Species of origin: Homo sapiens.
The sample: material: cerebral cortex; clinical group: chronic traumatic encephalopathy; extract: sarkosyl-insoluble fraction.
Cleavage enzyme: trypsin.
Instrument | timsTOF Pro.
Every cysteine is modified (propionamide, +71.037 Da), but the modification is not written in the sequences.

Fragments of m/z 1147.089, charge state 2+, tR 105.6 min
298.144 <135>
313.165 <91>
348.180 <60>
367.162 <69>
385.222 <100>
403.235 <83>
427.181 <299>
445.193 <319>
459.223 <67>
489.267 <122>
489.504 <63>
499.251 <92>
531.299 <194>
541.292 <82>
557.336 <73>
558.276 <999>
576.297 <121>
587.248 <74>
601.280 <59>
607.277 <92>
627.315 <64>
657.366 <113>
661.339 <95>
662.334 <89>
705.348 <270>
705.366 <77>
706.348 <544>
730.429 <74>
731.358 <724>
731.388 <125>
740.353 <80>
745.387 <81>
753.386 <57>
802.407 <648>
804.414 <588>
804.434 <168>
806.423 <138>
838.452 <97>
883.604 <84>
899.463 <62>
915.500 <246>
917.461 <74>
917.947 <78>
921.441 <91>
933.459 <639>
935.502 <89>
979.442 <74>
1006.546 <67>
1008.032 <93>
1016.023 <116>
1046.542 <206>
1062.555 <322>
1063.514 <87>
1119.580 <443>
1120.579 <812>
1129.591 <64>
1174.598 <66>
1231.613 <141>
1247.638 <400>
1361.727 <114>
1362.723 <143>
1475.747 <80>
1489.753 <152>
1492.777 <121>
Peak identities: 403.235 y3 +DIR, 731.358 y6 +AEQ, 802.407 y7 +A, 915.500 y8 +L, 1062.555 y9 +F, 1119.580 y10 +G, 1247.638 y11 +Q, 1489.753 y13 +EL, 745.387 y13(2+), 445.193 b4, 558.276 b5 +I, 705.348 b6 +F, 804.414 b7 +V, 933.459 b8 +E, 1046.542 b9 +L, 1174.598 b10 +Q, 1231.613 b11 +G, 385.222 y3-18, 298.144 b3-18, 427.181 b4-18, 489.267 int. EIFV
ID: (ac)-SVSEIFVELQGFLAAEQDIR [high, 99%]
Modified residues: acetylation on the N-terminus
Formula: C103H161N25O34
Theoretical neutral mass: 2292.1638 Da
Explained intensity: 58%
Species: Homo sapiens
Neutral mass: 2292.163 Da
Order not fixed by the main ion series: S1-E4, A15-Q17, D18-R20